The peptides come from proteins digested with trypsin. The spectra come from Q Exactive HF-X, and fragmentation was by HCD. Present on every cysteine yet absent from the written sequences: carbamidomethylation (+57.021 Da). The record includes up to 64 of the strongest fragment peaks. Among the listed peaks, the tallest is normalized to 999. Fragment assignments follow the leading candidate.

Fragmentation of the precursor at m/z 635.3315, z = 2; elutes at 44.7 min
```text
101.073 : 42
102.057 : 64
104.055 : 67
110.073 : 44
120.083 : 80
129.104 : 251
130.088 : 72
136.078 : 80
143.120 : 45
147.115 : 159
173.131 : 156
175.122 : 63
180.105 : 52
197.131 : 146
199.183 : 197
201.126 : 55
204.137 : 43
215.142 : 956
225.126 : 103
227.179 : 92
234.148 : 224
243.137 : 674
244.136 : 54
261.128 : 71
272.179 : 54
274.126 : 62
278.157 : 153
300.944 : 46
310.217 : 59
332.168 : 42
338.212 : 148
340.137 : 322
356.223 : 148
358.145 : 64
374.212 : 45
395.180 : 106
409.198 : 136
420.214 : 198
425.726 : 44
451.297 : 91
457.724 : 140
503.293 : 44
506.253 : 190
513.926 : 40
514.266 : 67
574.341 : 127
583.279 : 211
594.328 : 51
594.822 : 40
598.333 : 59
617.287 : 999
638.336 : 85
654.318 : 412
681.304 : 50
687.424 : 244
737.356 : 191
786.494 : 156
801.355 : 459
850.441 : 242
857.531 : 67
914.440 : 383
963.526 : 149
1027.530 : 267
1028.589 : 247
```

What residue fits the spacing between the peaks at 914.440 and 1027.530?
The separation is 113.090, consistent with leucine or isoleucine (L/I) at residue mass 113.084.

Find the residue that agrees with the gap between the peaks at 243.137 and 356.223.
The residue mass of leucine or isoleucine (L/I) is 113.084, which matches the gap of 113.086.

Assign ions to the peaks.
147.115 y1 | 234.148 y2 | 420.214 y4 | 583.279 y5 | 654.318 y6 | 801.355 y7 | 914.440 y8 | 457.724 y8++ | 1027.530 y9 | 514.266 y9++ | 243.137 b2 | 356.223 b3 | 850.441 b7 | 129.104 y1-H2O | 130.088 y1-NH3 | 737.356 y7-CH4SO | 425.726 y8-CH4SO++ | 963.526 y9-CH4SO | 225.126 b2-H2O | 338.212 b3-H2O | 451.297 b4-H2O | 598.333 b5-H2O | 102.057 a1 | 215.142 a2 | 199.183 int. II-CO | 227.179 int. II | 261.128 int. LM(+15.99) | 332.168 int. LM(+15.99)A | 104.055 Imm-M | 136.078 Imm-Y

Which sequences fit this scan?
- EIILM(+15.99)AYGESK, 99%
Probably co-isolated: IEGNAVLALQSR (2+), giving 175.122 y1 | 574.341 y5 | 687.424 y6 | 786.494 y7 | 857.531 y8